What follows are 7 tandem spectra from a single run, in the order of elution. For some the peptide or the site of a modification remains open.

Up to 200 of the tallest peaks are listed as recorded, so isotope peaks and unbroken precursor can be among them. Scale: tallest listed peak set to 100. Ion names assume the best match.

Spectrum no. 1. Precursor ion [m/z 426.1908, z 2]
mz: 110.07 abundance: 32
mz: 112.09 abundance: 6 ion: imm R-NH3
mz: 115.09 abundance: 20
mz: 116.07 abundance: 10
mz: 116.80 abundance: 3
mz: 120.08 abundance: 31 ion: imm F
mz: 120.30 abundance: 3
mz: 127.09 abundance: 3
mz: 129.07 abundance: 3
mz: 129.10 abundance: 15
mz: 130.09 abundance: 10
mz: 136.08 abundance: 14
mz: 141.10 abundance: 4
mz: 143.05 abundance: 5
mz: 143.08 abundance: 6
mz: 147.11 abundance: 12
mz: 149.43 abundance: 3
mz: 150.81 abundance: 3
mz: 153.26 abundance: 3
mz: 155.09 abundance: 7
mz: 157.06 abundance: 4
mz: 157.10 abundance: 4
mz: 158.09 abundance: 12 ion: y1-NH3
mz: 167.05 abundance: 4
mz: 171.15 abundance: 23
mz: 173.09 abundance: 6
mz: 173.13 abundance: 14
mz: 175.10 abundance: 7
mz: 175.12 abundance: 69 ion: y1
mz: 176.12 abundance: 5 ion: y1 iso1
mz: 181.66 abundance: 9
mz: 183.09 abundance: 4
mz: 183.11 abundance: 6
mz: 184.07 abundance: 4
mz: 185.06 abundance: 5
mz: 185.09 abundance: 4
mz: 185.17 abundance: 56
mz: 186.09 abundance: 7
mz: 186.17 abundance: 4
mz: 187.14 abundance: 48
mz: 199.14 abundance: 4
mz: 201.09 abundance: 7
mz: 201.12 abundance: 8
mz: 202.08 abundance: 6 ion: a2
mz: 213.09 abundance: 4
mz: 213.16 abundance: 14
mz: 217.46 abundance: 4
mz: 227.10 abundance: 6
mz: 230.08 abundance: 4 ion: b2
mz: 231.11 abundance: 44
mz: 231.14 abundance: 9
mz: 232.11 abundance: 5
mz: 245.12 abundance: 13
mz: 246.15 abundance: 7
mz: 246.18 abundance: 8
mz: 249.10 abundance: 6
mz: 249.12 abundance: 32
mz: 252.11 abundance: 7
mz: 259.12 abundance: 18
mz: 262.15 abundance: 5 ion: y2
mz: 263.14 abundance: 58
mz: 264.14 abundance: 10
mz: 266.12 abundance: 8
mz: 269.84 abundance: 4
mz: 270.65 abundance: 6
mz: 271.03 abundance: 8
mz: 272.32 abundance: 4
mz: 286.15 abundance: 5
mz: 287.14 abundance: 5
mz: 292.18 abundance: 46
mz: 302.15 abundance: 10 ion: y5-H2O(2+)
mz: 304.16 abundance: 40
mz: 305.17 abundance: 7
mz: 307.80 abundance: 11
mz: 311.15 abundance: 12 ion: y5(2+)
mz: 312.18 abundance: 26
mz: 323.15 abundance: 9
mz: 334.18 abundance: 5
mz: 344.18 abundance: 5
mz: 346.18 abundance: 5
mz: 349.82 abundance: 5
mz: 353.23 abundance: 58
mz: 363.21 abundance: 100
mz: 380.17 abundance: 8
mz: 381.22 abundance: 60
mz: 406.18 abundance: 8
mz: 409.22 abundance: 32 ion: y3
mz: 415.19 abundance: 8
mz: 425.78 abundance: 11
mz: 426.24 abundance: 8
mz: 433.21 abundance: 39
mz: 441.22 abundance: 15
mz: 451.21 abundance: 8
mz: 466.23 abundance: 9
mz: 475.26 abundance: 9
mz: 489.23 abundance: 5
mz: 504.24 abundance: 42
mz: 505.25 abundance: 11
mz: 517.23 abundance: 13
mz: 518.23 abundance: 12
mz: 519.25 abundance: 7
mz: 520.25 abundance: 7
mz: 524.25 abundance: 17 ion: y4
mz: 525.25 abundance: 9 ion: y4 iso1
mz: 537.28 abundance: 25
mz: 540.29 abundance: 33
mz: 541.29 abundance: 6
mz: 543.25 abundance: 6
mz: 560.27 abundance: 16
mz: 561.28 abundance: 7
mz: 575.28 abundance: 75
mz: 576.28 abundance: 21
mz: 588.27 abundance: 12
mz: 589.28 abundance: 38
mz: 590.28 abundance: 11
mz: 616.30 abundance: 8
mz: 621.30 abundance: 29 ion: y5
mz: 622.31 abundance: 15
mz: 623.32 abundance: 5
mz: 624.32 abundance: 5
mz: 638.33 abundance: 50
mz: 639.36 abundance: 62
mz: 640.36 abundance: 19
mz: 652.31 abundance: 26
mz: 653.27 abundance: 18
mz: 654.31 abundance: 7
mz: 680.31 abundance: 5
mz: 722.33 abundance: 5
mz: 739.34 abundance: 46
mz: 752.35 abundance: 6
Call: NDPDFSR at M+1 (confidence 80%); alternatively other (confidence 20%)

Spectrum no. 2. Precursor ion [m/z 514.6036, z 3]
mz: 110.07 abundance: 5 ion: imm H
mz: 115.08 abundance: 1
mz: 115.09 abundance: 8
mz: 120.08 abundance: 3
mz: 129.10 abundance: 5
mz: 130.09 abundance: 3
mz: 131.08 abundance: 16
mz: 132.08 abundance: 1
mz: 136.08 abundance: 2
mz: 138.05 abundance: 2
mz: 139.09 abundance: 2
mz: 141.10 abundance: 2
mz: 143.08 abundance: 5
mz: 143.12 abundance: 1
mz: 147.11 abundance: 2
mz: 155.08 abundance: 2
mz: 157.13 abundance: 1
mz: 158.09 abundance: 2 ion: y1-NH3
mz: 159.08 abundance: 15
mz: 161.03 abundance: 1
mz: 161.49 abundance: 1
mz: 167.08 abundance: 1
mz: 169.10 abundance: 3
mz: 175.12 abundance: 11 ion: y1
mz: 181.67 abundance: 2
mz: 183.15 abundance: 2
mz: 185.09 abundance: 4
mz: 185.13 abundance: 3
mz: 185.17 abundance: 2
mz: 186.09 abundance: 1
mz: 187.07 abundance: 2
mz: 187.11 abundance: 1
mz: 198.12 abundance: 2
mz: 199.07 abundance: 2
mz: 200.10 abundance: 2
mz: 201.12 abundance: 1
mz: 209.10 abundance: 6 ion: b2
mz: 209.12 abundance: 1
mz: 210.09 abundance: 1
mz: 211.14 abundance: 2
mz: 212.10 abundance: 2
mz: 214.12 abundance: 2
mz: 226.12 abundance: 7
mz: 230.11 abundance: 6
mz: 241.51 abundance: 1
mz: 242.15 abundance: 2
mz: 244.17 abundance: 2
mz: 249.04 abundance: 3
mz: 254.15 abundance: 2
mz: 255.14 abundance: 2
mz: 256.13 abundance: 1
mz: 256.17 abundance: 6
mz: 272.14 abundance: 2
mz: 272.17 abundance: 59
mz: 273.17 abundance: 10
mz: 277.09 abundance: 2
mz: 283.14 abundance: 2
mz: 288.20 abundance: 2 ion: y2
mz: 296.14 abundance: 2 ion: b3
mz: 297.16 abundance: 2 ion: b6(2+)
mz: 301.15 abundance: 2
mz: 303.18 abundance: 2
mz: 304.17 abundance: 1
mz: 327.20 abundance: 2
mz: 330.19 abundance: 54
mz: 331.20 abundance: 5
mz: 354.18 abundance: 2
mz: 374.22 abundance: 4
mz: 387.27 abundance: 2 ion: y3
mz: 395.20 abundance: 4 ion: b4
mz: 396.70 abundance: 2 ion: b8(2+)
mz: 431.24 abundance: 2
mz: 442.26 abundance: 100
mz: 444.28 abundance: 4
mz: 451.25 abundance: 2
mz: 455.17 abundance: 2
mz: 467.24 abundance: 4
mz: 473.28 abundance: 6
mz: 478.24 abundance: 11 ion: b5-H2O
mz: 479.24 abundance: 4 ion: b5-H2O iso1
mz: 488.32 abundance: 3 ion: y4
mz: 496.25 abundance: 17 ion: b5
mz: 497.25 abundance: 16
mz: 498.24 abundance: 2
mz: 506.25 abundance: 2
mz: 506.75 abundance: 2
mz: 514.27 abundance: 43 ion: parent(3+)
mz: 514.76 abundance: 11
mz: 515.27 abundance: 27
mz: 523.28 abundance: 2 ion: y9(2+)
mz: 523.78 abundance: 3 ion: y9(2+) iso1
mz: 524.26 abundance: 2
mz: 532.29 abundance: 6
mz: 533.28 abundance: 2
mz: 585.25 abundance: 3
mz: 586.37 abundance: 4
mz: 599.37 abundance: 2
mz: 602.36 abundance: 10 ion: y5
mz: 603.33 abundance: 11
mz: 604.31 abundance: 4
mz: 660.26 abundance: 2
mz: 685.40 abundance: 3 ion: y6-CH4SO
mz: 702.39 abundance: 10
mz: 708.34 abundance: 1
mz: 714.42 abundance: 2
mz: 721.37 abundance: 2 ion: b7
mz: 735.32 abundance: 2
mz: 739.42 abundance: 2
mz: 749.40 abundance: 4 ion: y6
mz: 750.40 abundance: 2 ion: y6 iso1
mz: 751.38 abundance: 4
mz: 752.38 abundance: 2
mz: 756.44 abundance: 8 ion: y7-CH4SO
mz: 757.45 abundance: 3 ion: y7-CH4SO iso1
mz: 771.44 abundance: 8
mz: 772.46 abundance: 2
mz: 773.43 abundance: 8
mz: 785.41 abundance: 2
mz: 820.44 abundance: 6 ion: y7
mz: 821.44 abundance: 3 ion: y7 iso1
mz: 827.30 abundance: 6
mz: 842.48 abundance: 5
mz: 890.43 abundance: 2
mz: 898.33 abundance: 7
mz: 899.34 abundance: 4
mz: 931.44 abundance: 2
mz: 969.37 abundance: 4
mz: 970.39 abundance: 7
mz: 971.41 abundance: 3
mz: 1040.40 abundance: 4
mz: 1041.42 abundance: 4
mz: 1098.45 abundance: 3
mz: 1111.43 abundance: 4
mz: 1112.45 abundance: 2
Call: HASVTPQAM(ox)NTVLR at M+1 (confidence 99%)

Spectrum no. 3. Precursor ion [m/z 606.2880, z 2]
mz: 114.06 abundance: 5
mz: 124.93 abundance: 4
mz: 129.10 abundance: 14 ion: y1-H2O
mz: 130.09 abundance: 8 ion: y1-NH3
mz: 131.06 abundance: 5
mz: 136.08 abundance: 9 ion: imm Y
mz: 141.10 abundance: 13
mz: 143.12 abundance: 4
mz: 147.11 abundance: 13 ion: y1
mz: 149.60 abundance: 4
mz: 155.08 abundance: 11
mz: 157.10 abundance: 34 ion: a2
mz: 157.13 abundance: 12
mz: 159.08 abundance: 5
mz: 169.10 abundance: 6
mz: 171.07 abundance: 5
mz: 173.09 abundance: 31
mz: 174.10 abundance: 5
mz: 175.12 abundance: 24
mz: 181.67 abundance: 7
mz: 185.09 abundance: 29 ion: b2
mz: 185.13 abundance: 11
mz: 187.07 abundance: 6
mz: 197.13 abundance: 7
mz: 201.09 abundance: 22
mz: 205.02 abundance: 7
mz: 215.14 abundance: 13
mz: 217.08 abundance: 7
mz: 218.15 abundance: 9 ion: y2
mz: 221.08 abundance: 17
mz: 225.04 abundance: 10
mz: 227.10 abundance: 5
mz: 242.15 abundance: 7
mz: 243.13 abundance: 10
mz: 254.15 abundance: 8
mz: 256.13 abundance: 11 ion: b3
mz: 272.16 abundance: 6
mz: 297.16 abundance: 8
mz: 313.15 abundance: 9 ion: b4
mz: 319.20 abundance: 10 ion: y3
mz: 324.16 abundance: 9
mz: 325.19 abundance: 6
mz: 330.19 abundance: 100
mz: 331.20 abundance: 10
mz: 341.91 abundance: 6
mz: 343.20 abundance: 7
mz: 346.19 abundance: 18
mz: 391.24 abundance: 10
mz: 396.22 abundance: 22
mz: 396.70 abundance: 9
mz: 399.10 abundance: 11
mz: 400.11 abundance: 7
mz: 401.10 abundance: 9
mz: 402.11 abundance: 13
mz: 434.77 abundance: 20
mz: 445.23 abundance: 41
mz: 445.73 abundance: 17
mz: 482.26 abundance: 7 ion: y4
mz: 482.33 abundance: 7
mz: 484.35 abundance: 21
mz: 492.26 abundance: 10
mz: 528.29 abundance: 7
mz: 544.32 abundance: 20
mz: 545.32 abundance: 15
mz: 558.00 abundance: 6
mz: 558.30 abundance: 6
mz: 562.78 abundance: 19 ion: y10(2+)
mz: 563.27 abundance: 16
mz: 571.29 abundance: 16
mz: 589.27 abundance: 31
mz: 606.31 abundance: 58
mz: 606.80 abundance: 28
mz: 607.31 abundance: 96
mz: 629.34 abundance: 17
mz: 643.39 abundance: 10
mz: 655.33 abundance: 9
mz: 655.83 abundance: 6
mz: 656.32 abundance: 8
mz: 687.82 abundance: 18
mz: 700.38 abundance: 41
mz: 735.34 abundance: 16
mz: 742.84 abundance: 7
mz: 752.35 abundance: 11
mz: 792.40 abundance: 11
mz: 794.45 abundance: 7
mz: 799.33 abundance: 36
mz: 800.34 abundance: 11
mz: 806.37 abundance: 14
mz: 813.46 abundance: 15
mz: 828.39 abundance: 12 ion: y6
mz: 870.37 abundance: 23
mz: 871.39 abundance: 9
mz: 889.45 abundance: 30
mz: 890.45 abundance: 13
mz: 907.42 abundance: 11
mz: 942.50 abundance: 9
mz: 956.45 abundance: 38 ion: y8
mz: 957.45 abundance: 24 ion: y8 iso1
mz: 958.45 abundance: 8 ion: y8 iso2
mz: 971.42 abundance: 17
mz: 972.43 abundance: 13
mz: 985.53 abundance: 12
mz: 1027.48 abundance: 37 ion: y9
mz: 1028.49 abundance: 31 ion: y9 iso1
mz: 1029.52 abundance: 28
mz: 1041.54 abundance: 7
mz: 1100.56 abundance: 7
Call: SPAGAW(diox)QYTAK (confidence 90%)

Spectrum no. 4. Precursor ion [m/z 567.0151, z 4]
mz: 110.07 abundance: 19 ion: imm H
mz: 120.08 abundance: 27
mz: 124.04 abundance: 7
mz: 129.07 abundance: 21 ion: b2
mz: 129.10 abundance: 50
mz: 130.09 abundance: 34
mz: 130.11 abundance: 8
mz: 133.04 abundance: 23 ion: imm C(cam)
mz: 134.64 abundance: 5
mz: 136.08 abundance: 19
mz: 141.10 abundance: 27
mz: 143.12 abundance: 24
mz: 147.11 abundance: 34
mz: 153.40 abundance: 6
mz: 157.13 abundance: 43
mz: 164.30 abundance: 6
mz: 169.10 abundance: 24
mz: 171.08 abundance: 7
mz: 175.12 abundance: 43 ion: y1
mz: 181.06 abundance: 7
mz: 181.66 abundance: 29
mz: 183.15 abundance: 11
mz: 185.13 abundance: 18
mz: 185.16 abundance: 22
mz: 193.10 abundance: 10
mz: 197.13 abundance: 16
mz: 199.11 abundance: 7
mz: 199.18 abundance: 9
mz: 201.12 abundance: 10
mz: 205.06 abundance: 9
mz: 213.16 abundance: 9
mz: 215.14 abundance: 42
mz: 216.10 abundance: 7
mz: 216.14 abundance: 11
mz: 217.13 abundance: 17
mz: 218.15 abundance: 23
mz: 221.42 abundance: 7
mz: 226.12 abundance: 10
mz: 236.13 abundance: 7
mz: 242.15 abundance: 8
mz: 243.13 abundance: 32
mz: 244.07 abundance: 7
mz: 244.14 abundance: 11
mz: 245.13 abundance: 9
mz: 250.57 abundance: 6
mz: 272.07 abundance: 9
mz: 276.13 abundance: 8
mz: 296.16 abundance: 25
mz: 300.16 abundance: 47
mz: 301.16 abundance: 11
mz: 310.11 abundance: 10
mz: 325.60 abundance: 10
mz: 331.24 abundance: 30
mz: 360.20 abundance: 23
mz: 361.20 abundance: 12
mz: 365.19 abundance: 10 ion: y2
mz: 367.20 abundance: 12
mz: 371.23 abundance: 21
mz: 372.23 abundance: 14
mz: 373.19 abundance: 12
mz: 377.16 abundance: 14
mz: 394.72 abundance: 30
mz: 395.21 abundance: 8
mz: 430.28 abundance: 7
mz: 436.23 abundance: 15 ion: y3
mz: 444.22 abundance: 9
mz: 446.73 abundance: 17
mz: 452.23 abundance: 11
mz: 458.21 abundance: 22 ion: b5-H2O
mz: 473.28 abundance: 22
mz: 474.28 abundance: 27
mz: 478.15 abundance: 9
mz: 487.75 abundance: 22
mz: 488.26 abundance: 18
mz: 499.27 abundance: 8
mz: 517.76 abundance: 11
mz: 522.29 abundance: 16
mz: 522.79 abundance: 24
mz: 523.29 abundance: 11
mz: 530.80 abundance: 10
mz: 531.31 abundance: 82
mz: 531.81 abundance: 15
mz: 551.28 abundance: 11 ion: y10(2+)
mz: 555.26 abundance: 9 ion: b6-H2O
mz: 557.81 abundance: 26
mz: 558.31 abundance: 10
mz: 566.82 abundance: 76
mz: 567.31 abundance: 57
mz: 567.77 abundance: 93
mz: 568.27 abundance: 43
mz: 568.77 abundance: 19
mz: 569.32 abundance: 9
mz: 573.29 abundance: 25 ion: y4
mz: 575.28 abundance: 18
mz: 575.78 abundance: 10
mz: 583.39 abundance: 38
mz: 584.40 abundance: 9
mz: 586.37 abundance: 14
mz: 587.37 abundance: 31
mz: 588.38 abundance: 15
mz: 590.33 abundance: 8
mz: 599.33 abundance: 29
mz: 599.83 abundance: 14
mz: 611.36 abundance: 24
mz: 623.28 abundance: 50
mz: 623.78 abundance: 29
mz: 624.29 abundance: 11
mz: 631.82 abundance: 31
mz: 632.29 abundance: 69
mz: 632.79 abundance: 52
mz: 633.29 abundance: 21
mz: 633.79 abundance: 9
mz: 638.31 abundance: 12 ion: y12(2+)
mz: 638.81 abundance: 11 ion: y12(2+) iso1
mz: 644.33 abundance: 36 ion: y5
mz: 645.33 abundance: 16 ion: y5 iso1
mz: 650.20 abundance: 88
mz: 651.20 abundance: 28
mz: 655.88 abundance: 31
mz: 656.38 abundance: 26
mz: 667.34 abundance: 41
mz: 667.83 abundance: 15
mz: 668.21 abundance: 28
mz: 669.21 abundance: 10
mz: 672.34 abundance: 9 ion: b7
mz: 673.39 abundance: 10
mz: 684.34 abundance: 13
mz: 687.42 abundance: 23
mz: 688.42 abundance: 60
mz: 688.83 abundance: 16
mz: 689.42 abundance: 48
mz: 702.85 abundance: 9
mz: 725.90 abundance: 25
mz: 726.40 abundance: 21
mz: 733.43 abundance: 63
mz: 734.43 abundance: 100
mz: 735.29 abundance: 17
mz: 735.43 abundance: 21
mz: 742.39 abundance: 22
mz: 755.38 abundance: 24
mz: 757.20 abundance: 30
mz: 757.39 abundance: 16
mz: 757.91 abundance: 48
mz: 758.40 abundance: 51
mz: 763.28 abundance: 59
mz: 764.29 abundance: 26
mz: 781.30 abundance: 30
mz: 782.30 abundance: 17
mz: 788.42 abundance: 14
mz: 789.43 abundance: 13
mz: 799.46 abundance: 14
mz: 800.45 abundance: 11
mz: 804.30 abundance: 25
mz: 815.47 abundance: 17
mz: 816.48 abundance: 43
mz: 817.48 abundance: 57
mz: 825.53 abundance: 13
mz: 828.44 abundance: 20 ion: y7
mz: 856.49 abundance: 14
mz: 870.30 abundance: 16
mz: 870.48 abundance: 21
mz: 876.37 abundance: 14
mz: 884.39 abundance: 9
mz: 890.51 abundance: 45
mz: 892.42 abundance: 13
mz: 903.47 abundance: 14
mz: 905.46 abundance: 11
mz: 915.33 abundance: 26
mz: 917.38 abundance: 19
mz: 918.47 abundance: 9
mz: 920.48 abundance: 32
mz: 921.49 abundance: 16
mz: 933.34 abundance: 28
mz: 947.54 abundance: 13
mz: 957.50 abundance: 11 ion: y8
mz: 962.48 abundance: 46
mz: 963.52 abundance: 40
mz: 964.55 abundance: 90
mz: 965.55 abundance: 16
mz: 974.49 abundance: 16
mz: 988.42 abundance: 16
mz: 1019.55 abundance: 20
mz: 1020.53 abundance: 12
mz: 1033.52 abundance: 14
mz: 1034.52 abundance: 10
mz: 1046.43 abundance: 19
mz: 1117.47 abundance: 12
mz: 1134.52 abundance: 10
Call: AGVM(ox)TPVSAC(cam)SSGSEAIAHAW(kyn)R (confidence 40%); alternatively other (confidence 60%)

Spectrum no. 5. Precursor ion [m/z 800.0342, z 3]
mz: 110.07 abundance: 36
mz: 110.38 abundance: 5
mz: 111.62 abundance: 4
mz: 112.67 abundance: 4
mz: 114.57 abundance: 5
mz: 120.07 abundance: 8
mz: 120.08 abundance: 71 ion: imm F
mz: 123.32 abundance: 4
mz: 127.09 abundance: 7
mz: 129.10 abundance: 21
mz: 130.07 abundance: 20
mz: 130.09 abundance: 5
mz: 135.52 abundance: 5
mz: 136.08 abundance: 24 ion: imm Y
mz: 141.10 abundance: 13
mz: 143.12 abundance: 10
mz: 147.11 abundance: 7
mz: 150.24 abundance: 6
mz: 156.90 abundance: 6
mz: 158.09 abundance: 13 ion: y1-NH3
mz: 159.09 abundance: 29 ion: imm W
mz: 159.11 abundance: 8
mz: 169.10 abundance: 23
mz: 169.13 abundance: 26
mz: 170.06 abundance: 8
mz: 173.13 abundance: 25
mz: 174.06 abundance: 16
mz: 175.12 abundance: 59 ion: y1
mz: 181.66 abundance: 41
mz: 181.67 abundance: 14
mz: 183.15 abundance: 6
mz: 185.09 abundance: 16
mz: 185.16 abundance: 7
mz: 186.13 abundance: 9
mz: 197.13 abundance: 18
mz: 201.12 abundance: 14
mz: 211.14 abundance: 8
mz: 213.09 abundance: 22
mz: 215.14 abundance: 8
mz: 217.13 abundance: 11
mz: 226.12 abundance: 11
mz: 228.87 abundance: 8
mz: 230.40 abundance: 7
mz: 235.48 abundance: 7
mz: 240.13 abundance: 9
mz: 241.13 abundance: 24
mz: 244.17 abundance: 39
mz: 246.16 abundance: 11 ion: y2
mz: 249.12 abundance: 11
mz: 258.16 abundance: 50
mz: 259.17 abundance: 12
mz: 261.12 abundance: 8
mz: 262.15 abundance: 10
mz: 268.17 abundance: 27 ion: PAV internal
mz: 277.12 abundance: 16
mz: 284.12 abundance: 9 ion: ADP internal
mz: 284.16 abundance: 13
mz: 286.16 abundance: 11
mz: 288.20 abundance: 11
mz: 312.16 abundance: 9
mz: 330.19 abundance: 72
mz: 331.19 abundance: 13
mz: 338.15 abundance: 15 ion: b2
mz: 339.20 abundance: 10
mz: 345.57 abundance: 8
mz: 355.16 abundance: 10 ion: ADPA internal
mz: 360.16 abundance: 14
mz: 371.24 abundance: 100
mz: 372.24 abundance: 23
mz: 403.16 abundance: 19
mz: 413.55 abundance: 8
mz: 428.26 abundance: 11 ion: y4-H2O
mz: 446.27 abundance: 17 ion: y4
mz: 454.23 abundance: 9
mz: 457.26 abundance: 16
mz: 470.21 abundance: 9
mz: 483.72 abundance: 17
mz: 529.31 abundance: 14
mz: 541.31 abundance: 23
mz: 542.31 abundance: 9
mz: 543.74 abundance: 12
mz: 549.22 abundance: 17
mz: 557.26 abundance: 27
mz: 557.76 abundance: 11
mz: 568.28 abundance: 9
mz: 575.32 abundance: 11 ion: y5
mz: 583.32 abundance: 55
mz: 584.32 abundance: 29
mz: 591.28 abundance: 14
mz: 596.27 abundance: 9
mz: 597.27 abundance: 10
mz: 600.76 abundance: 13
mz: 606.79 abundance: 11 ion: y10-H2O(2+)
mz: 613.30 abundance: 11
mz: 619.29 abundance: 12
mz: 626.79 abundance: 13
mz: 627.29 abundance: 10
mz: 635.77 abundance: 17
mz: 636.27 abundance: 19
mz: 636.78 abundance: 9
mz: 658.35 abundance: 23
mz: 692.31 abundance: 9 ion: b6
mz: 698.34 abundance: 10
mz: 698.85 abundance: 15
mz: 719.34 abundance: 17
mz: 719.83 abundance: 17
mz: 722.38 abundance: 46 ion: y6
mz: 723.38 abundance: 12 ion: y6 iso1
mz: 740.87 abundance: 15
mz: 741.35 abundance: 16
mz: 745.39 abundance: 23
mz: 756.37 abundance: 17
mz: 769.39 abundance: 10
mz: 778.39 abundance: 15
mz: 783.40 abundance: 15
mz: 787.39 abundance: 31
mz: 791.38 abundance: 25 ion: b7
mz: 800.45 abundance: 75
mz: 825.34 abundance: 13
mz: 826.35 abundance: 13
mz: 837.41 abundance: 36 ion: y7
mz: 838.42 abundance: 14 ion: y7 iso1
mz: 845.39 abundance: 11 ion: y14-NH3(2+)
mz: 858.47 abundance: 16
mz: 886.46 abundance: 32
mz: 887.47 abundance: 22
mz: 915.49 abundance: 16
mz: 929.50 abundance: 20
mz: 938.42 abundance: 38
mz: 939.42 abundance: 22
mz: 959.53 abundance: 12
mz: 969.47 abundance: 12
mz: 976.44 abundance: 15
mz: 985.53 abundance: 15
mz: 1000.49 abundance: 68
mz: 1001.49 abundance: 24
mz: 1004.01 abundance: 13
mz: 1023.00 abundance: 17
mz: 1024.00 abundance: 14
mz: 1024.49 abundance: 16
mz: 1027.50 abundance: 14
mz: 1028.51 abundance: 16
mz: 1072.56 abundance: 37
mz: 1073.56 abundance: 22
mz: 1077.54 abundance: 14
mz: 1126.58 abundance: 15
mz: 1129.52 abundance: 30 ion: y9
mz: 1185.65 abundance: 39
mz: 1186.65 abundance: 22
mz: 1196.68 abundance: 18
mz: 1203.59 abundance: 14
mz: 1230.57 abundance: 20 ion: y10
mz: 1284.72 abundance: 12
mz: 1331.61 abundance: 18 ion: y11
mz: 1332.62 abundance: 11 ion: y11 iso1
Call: FW(kyn)ADPAVFETTEYDFETVAR (confidence 90%)

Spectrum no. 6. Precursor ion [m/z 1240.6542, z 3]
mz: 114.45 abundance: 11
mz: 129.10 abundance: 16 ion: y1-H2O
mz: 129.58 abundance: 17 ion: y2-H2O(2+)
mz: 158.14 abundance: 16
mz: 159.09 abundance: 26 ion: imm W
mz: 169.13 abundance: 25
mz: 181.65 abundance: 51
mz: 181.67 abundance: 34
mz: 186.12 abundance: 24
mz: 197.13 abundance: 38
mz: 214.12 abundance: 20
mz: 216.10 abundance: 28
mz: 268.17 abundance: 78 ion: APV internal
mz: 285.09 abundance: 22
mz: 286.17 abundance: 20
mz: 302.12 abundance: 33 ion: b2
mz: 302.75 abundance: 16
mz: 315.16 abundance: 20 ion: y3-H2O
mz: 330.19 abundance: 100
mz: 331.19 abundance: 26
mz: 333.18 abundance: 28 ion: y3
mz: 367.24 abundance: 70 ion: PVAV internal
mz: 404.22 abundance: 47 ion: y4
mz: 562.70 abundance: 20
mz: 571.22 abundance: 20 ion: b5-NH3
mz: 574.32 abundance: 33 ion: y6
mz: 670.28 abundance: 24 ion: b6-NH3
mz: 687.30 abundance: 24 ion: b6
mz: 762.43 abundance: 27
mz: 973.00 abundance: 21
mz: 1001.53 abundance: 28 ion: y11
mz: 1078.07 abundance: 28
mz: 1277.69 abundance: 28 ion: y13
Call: WDATNVINAPVAVITPISIDHVDYLGADIAGIAGEK at M+1 (confidence 60%); alternatively other (confidence 40%)

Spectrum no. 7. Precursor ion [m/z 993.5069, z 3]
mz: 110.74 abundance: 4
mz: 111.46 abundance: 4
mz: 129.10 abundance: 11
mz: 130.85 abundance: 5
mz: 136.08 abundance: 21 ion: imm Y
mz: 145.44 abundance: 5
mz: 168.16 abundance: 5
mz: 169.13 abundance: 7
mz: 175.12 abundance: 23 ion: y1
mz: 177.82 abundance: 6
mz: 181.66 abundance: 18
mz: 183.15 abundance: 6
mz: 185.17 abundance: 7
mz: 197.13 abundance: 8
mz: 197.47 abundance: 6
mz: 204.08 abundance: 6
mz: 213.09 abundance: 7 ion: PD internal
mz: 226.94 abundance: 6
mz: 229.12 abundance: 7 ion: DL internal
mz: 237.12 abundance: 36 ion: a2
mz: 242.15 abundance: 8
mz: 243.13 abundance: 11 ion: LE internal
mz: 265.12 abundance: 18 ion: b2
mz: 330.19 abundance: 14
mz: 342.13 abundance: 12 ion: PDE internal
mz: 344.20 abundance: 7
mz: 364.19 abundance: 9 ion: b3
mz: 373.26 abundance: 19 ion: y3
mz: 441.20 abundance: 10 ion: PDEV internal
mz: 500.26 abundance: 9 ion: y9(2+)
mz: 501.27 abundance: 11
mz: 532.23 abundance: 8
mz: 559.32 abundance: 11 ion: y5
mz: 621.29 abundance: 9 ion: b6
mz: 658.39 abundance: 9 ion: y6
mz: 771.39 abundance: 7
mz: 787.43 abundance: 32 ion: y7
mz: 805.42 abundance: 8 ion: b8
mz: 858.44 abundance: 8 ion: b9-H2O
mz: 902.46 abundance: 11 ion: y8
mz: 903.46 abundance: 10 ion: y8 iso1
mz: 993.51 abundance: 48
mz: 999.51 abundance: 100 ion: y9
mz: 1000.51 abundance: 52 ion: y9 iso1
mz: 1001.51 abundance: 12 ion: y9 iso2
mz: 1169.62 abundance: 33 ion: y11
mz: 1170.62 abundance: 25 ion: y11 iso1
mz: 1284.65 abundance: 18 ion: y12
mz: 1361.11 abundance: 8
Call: TYVADALAADLYLEIADGLPDEVADVVR at M+1 (confidence 90%)

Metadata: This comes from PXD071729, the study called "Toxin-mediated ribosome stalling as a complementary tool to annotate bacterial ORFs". Taxon: Mycobacterium tuberculosis H37Rv. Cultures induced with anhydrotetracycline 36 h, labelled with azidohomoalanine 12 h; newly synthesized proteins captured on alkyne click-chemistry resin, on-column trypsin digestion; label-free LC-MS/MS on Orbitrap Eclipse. Proteolysis was carried out with trypsin. The data come from Orbitrap Eclipse.